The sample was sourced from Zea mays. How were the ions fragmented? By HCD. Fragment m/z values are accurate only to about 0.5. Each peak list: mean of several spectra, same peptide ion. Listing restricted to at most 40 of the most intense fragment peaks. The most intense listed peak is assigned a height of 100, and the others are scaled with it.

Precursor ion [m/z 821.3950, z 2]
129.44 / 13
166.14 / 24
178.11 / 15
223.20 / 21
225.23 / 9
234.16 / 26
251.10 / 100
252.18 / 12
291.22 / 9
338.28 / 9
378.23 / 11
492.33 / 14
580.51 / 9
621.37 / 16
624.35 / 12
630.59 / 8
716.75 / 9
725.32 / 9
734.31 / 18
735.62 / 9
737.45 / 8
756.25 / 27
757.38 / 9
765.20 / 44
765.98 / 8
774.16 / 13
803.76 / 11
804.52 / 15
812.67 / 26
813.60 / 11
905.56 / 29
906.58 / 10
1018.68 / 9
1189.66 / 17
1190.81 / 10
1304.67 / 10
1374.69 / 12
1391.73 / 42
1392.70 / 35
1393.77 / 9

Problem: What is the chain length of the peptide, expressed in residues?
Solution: A total of 16 residues.

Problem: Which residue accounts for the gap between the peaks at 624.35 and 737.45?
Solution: For a gap of 113.10, the match is leucine or isoleucine (L/I), with residue mass 113.08.

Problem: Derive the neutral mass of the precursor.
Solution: Using (m/z − 1.00728) × 2, the mass is 1640.775 Da.

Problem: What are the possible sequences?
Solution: LHSDGNLGNLENSSGK, probability 0.99

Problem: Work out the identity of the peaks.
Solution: 223.20 a2; 234.16 b2-NH3; 251.10 b2; 291.22 y3; 338.28 b3; 378.23 y4; 492.33 y5 or b5-H2O; 621.37 y6; 624.35 b6; 734.31 y7; 737.45 b7; 765.20 y15^2+; 812.67 prec-H2O^2+; 905.56 y9; 906.58 y9 isotope; 1018.68 y10; 1189.66 y12; 1190.81 y12 isotope; 1304.67 y13; 1374.69 y14-NH3; 1391.73 y14; 1392.70 y14 isotope

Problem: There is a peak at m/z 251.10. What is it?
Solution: m/z 251.10 is identified as b2, representing the first 2 residues (LH), charge 1+.

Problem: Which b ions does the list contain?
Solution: b2, b3, b6 and b7.

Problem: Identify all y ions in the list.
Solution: y3, y4, y6, y7, y9, y10, y12, y13, y14 and y15.